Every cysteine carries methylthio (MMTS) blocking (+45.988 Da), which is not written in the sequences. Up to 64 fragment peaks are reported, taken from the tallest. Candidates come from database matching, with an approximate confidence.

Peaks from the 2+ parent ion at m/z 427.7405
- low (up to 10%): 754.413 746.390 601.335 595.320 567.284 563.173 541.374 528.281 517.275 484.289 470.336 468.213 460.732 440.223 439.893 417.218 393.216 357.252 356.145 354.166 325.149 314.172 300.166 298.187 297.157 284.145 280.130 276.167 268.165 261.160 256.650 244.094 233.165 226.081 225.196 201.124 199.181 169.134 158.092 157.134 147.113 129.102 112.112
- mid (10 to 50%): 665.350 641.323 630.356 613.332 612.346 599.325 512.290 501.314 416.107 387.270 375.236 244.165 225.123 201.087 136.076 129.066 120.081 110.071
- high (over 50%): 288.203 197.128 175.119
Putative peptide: [-17.0265]-QIENVLR, probability 0.99
Elemental formula: C37H63N11O12
Backbone bonds with an ion: 5 of 6
From protein: Eukaryotic translation initiation factor 2 subunit 2 (Eif2s2, A6KI11)
Residues: 266-272
Organism: Rattus norvegicus
Order not shown by the fragments: Q1-I2
Annotation:
y1	175.119
y2	288.203
y3	387.270
y4	501.314
y5	630.356
b2	225.123
b3	354.166
b4	468.213
y1-NH3	158.092
y4-NH3	484.289
y5-H2O	612.346
y5-NH3	613.332
a2	197.128
internal EN-H2O	226.081
internal EN	244.094

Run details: Sample from Rattus norvegicus. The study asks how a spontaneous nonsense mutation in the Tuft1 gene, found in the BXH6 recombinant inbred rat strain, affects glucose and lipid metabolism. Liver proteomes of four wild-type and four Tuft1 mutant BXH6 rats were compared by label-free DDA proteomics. Sample conditions: strain: BXH6 recombinant inbred; material: liver; genotype: Tuft1 nonsense mutant. The proteins had been digested by trypsin. Instrument used: Orbitrap Exploris 480. Fragmentation used: HCD.